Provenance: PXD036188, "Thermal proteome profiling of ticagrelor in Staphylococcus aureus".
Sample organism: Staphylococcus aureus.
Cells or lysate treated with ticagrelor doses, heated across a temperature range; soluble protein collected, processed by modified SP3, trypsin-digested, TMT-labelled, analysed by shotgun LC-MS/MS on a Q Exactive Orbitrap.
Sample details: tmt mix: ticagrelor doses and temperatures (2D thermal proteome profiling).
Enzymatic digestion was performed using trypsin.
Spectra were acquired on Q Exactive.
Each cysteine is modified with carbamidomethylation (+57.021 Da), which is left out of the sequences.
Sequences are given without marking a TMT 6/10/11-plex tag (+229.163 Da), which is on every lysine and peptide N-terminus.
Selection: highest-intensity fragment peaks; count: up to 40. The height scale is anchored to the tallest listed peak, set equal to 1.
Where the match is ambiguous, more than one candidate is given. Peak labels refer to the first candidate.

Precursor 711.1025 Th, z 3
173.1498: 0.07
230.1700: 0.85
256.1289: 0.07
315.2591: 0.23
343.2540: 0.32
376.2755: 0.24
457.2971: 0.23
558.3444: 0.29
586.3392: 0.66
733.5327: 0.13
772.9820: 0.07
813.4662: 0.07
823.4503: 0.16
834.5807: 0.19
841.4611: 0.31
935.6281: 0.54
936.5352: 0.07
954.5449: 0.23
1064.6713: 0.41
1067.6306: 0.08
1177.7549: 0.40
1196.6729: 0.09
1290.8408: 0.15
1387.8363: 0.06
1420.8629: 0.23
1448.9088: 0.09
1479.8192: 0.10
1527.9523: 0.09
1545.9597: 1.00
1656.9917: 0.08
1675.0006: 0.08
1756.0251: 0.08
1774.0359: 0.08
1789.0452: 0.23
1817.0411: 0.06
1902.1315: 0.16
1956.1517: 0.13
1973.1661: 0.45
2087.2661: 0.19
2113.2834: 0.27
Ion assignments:
376.2755 y(1)
733.5327 y(2)
834.5807 y(3)
935.6281 y(4)
1064.6713 y(5)
1177.7549 y(6)
1290.8408 y(7)
1448.9088 y(9)
1545.9597 y(10)
1675.0006 y(11)
1789.0452 y(12)
343.2540 b(1)
457.2971 b(2)
586.3392 b(3)
841.4611 b(6)
954.5449 b(7)
1067.6306 b(8)
1196.6729 b(9)
1756.0251 b(12)
1527.9523 y(10)-H2O
1656.9917 y(11)-H2O
823.4503 b(6)-H2O
936.5352 b(7)-H2O
315.2591 a(1)
558.3444 a(3)
813.4662 a(6)
256.1289 internal PGT
230.1700 intact tag
Peptide: INEPGTIIETTKK [0.99]
Molecular formula: C87[13C]12H170N19[15N]3O28
Mass error: -0.6 ppm
Intensity explained: 80%
Bond coverage: 11 of 12
Protein's organism: Staphylococcus aureus
Residues whose order the peaks leave open: G5-T6